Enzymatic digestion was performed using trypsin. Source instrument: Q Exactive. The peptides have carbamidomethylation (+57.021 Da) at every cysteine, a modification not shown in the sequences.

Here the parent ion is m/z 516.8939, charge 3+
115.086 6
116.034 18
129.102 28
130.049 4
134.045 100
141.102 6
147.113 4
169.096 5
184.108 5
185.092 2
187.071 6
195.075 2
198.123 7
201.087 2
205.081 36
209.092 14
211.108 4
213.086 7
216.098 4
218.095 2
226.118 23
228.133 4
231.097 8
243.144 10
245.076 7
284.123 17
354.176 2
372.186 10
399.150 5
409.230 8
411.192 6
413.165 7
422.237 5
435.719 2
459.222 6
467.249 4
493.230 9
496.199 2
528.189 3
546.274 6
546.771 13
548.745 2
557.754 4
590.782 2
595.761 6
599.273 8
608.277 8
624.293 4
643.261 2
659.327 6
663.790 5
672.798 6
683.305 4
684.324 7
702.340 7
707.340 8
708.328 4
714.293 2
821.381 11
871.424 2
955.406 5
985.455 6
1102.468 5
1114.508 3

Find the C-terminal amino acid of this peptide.
It is aspartate (D).

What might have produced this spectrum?
NKESKDPADETEAD (confidence 99%)

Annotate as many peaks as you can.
{"134.045": "y1", "205.081": "y2", "226.118": "b2-NH3", "116.034": "y1-H2O", "284.123": "int DPA", "243.144": "b2", "372.186": "b3", "493.230": "b9++", "599.273": "b11-H2O++", "231.097": "int ET", "608.277": "b11++", "702.340": "b6", "213.086": "int DP", "684.324": "b6-H2O", "245.076": "int DE", "413.165": "int PADE", "985.455": "b9", "459.222": "b4", "187.071": "y2-H2O", "672.798": "b12++", "141.102": "int PA-CO", "399.150": "int DPAD", "169.096": "int PA", "663.790": "b12-H2O++", "557.754": "b10++", "1114.508": "b10", "435.719": "b8++", "354.176": "b3-H2O", "201.087": "int EA", "548.745": "b10-H2O++", "185.092": "int DP-CO", "643.261": "int PADETE"}

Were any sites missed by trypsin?
The chain stayed uncut after K2 and K5, which makes 2.